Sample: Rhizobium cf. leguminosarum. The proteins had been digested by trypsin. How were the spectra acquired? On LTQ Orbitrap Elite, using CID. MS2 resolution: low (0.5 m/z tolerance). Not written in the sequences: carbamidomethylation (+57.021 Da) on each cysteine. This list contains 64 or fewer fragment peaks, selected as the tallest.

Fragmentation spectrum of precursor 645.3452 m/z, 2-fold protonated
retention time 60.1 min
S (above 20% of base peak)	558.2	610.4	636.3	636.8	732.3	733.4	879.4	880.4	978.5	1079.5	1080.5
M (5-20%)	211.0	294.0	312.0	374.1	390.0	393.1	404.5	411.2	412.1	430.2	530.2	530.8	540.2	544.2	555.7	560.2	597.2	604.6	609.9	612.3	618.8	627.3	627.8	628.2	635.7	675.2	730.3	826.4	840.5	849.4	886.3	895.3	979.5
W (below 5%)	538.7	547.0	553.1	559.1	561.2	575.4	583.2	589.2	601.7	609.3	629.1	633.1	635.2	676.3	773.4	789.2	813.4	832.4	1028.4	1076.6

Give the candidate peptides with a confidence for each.
PITVFGDGLQSR, probability 0.99

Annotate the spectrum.
211.0 b2+; 294.0 b3-H2O+; 312.0 b3+; 390.0 y3+; 393.1 b4-H2O+; 411.2 b4+; 530.2 a5+; 540.2 b5-H2O+ or y10++; 558.2 b5+; 559.1 b5+ M+1; 560.2 y5+; 561.2 y5+ M+1; 636.3 prec-H2O++; 675.2 y6+; 676.3 y6+ M+1; 730.3 b7+; 732.3 y7+; 733.4 y7+ M+1; 879.4 y8+; 880.4 y8+ M+1; 978.5 y9+; 979.5 y9+ M+1; 1028.4 b10+; 1079.5 y10+; 1080.5 y10+ M+1

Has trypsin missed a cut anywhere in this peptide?
No.